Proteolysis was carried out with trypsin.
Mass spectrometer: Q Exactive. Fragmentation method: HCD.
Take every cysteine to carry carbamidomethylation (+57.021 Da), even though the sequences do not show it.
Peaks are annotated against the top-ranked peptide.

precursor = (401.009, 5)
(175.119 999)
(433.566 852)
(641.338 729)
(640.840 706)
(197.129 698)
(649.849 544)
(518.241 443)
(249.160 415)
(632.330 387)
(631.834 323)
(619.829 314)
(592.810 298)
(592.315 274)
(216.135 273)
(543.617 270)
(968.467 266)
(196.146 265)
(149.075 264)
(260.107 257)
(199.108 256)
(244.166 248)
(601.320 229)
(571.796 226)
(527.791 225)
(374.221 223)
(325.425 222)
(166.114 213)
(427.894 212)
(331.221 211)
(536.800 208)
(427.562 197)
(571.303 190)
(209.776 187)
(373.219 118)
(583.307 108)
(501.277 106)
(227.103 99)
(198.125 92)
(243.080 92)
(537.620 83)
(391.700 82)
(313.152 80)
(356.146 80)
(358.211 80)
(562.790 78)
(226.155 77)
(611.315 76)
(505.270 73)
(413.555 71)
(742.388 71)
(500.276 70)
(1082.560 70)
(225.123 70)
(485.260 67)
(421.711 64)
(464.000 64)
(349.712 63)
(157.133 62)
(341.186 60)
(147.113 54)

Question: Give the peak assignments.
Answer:
175.12  y1 +R
331.22  y2 +R
166.11  y2^2+
536.80  y8^2+
601.32  y9^2+ +E
649.85  y10^2+ +P
433.57  y10^3+
543.62  y13^3+ +DSK
260.11  b2 +MQ
527.79  y8-H2O^2+
592.32  y9-H2O^2+
592.81  y9-NH3^2+
640.84  y10-H2O^2+
641.34  y10-NH3^2+
243.08  b2-NH3
391.70  b7-H2O^2+
198.13  internal SK-H2O
199.11  internal PE-CO
216.14  internal SK
226.16  internal KP
227.10  internal PE
356.15  internal PEE

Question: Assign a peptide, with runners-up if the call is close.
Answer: MQIDSKPEELDRLDRR, very high

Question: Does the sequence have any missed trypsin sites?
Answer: After R12 and R15; 2 in total.